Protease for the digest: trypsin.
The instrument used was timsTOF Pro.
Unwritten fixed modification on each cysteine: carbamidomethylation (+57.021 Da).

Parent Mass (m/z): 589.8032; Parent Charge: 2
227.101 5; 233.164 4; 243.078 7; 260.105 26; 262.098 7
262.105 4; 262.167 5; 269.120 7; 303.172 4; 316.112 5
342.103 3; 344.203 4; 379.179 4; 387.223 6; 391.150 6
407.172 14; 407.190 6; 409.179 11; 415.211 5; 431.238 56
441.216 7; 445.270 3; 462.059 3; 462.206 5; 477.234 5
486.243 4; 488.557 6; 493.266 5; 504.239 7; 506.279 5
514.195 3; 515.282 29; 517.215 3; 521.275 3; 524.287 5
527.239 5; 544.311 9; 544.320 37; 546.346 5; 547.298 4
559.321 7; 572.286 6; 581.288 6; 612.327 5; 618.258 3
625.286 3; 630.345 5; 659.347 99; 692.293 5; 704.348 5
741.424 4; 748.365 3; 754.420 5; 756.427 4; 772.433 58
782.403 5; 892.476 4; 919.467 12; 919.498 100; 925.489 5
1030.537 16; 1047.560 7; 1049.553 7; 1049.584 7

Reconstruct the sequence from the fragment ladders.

The precursor has m/z 589.8032 and charge 2+, which gives a neutral mass of 1177.592 Da.

Reading from the C-terminal end, the y series starts at water plus a proton (19.018):
y2 303.172: +284.154 = maybe Q + R; order not shown
y? 431.238: +128.066 = maybe Q, or A + G; order not shown
y? 544.320: +113.082 = L/I
y? 659.347: +115.027 = D
y? 772.433: +113.086 = L/I
y? 919.498: +147.065 = F
y? 1047.560: +128.062 = Q
Whole peptide (MH+) minus the last y ion: 131.04 = M

b series (read from the N-terminus; start 1.007, a proton):
b2 260.105: +259.098 = maybe C(+57.02) + V, or M + Q; order not shown
b3 407.172: +147.067 = F
b? 748.365: +341.193 = unidentified residues

These singly charged ions give only part of the sequence: MQFLDL[128.066 Da][284.154 Da]. I and L are not distinguished.

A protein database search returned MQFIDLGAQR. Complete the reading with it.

128.066: GA, 128.059 by calculation
284.154: QR, 284.160 by calculation
The peptide's calculated mass is 1177.591 Da.

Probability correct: 0.99
Matched peaks: 243.078 b2-17; 260.105 b2; 303.172 y2; 379.179 a3; 407.172 b3; 431.238 y4; 515.282 y9-18(2+); 524.287 y9(2+); 544.320 y5; 581.288 parent-17(2+); 618.258 b5-17; 659.347 y6; 748.365 b6; 754.420 y7-18; 772.433 y7; 919.498 y8; 1030.537 y9-17; 1047.560 y9